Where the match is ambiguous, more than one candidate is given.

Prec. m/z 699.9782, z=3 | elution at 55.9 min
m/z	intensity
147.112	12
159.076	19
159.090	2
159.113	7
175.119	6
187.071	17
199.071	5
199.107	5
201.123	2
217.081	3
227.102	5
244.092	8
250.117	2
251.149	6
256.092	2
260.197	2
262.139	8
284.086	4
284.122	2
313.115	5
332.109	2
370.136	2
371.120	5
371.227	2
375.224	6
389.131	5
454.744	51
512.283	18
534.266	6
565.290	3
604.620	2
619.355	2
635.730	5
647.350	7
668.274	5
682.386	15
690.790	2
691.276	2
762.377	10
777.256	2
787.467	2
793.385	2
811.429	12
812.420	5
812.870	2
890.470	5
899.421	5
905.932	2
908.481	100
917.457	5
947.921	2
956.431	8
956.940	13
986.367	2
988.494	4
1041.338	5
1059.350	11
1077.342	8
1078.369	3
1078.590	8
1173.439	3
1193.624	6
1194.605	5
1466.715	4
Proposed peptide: GEGGSEDGSEDGLPEGIHLDK [near certain, 99%]
Modified residues: none
Monoisotopic mass: 2096.9134 Da
Error: -0.3 ppm
Share of listed intensity explained: 74%
Bonds covered: 12 of 20
From protein: Zinc finger protein 217 (ZNF217, O75362)
Location: 437-457
Neutral mass: 2096.913 Da
Order not fixed by the main ion series: G1-E2, G4-D7, G8-E10, G12-L13, G16-I17
Peak identities: y1 = 147.112; a2 = 159.076; b2 = 187.071; internal SE-H2O = 199.071; internal PE-CO = 199.107; internal SE = 217.081; internal PE = 227.102; b3 = 244.092; internal IH = 251.149; y2 = 262.139; internal PEG = 284.122; internal SED = 332.109; b5-H2O = 370.136; y3 = 375.224; internal GSED = 389.131; y8++ = 454.744; y4 = 512.283; internal PEGIH = 534.266; internal PEGIHL = 647.350; y6 = 682.386; y7 = 811.429; y8-H2O = 890.470; y8 = 908.481; y19-NH3++ = 947.921; y19++ = 956.431; y19++ 13C = 956.940; b12-H2O = 1059.350; y10 = 1078.590; y11 = 1193.624; y14 = 1466.715

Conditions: Source species: Homo sapiens. The sample: strain: K562; treatment: none (nuclear proteome); extract: nuclear extract, FASP digest; method: label-free, SAX fractionation; fraction: SAX pH 3. Proteolytic enzyme: trypsin. Frag. method: HCD.